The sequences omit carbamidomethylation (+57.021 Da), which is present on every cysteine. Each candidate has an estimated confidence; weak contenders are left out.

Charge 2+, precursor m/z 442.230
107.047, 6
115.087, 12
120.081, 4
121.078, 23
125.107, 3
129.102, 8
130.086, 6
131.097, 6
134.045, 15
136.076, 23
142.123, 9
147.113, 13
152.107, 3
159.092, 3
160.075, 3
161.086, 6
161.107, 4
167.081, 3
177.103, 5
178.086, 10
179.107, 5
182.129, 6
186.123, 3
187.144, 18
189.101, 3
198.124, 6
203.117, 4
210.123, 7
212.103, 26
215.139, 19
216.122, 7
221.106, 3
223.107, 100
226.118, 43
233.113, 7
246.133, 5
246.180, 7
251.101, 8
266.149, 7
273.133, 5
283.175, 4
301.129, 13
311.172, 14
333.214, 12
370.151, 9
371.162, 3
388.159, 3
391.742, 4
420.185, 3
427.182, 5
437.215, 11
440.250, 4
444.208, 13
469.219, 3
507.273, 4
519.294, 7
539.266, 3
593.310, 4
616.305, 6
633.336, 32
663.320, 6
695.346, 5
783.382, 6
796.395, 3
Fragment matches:
b(6)-H2O 633.336
b(2) 215.139
a(2) 187.144
y(1) 134.045
y(4) 444.208
b(5)-H2O 519.294
y(2) 233.113
y(4)-NH3 427.182
b(4) 440.250
Sequences that fit:
1. LTPQPNVD [0.95]
Modifications: none; Calculated mass: 882.4447 Da; Share of listed intensity explained: 19%; Cleavages seen: 4 of 7; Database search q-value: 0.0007; Precursor neutral mass: 882.445 Da

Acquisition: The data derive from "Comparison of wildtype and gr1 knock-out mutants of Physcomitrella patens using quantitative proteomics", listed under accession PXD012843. The sample was prepared from Physcomitrium patens. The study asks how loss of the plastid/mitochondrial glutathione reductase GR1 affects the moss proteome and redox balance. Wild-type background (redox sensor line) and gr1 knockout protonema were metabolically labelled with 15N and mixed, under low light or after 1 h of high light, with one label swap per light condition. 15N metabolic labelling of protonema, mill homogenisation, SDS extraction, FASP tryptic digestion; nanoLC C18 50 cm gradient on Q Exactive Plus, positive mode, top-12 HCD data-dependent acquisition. Sample details: material: protonema; treatment: low light; mixed genotypes: wild type background (plastid roGFP2 sensor line) and gr1 knockout. Digestion protease: trypsin. Which fragmentation method? HCD.